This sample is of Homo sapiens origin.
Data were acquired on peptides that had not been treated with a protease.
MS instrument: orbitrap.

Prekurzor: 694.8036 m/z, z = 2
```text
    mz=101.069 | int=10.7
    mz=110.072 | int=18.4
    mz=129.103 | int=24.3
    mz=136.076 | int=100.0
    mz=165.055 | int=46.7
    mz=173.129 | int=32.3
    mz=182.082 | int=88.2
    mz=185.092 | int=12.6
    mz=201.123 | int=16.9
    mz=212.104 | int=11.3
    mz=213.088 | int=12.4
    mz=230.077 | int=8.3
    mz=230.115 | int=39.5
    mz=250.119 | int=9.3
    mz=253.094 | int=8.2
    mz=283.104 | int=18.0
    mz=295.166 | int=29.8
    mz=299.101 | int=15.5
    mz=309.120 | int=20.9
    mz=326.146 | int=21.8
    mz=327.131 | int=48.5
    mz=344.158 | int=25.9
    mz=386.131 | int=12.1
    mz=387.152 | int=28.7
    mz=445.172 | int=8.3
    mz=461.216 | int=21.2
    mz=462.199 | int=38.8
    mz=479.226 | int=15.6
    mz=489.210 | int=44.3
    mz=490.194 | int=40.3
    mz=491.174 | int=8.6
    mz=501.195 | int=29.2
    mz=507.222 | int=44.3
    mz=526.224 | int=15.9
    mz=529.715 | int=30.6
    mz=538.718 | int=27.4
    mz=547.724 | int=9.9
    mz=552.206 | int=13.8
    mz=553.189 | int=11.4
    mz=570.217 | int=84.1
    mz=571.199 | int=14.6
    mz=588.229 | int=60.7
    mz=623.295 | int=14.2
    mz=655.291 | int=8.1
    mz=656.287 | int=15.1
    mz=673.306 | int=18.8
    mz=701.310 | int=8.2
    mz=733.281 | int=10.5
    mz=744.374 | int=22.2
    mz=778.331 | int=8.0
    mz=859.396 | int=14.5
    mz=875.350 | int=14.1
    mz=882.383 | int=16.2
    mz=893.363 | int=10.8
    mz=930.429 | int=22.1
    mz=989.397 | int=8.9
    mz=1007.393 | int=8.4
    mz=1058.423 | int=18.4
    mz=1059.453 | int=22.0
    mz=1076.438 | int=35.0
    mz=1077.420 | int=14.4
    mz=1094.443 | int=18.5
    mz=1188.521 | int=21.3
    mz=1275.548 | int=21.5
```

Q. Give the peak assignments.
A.
  101.07 a1
  136.08 imm. Y
  173.13 internal-SL-CO
  182.08 y1
  185.09 internal-PS
  201.12 internal-SL
  212.10 b2-H2O
  213.09 b2-NH3
  230.08 internal-DN
  230.12 b2
  295.17 y2
  326.15 b3-H2O
  327.13 b3-NH3
  344.16 b3
  387.15 internal-PSSD
  462.20 internal-NYPS
  479.23 a4
  489.21 b4-H2O
  490.19 b4-NH3
  501.20 internal-PSSDN
  507.22 b4
  588.23 internal-PSSDNS
  778.33 b7
  875.35 b8-H2O
  882.38 y8
  893.36 b8
  989.40 b9-H2O
  1076.44 b10-H2O
  1077.42 b10-NH3
  1094.44 b10

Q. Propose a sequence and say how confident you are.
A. QTNYPSSDNSLY
Posterior probability: 99%

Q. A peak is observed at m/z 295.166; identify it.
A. m/z 295.166 is identified as y2, representing the last 2 residues (LY), charge 1+.

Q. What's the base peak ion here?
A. Ion: imm. Y. m/z: 136.076. Corresponds to the immonium ion of tyrosine.

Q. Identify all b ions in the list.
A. b2, b3, b4, b7, b8 and b10.

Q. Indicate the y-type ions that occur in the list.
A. y1, y2 and y8.